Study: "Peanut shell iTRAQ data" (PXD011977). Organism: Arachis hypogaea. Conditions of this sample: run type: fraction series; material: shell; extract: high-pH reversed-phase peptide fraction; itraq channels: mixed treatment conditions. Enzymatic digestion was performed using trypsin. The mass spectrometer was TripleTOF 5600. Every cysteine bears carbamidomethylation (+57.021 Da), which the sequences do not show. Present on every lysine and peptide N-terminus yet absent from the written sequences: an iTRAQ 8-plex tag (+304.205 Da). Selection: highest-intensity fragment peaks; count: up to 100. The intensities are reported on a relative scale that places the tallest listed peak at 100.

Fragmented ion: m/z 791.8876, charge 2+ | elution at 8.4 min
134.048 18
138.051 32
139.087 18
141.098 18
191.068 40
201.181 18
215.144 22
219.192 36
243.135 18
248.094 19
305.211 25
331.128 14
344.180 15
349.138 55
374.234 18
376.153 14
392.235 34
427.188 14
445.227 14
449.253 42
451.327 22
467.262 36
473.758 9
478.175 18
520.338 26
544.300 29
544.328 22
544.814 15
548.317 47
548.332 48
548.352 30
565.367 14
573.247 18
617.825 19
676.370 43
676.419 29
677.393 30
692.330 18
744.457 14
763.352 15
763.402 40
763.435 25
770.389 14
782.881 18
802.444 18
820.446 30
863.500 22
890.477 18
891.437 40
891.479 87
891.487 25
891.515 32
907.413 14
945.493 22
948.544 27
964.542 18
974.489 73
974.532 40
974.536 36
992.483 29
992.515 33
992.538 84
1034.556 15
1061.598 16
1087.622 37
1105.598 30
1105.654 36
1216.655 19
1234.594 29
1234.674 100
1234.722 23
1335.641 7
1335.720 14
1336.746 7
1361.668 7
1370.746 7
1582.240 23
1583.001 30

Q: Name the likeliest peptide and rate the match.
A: SGVQSGATLETGGD - 0.99

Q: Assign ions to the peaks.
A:
* 191.068 = y2
* 248.094 = y3
* 349.138 = y4
* 478.175 = y5
* 763.352 = y8
* 907.413 = y10
* 548.332 = b3
* 763.435 = b5
* 820.446 = b6
* 891.487 = b7
* 992.538 = b8
* 1105.598 = b9
* 1234.674 = b10
* 1335.720 = b11
* 331.128 = y4-H2O
* 573.247 = y6-H2O
* 802.444 = b6-H2O
* 974.532 = b8-H2O
* 1087.622 = b9-H2O
* 1216.655 = b10-H2O
* 520.338 = a3
* 863.500 = a7
* 964.542 = a8
* 782.881 = precursor-H2O^2+

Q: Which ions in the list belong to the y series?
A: y2, y3, y4, y5, y8 and y10.

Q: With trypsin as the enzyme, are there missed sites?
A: Zero missed sites.

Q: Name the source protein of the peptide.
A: aldehyde dehydrogenase (NAD(+)) (Ahy_B03g062736, A0A444ZVP7), residues 422 to 435 (shared; other genes: 1).